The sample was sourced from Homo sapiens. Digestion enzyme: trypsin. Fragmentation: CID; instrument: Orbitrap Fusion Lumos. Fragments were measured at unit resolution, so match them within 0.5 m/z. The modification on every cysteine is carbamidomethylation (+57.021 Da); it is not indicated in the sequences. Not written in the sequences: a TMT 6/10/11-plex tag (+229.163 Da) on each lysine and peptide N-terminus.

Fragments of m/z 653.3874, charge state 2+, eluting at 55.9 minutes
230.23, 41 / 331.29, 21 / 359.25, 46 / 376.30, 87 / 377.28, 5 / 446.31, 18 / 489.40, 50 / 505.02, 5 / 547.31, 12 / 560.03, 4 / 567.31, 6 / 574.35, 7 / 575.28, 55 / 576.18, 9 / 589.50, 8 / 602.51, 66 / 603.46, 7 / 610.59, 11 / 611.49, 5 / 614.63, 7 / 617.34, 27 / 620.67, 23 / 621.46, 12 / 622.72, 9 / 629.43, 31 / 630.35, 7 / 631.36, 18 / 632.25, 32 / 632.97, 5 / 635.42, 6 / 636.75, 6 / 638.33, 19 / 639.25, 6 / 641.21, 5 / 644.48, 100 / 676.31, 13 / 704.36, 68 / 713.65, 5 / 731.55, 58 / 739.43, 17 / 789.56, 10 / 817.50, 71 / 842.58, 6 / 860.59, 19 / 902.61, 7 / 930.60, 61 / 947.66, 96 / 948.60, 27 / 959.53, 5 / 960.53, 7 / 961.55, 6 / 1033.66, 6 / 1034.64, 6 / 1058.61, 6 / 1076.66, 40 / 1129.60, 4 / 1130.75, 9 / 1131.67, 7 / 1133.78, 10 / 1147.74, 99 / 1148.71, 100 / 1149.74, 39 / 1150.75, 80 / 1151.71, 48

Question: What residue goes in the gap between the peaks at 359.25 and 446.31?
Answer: With a residue mass of 87.03, serine (S) matches the gap of 87.06.

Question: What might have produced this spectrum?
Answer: ESEELLK
Conf.: high, 90%
Could also be: ESEEILK (very low, 10%)
The I/L forms fit the peaks equally well.

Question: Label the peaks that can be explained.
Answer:
331.29 a1
359.25 b1
376.30 y1
377.28 y1 iso1
446.31 b2
489.40 y2
547.31 a3
575.28 b3
576.18 b3 iso1
602.51 y3
603.46 y3 iso1
644.48 precursor-H2O²⁺
704.36 b4
713.65 y4-H2O
731.55 y4
817.50 b5
842.58 y5-H2O
860.59 y5
902.61 a6
930.60 b6
947.66 y6
948.60 y6 iso1

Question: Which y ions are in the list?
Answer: y1, y2, y3, y4, y5 and y6.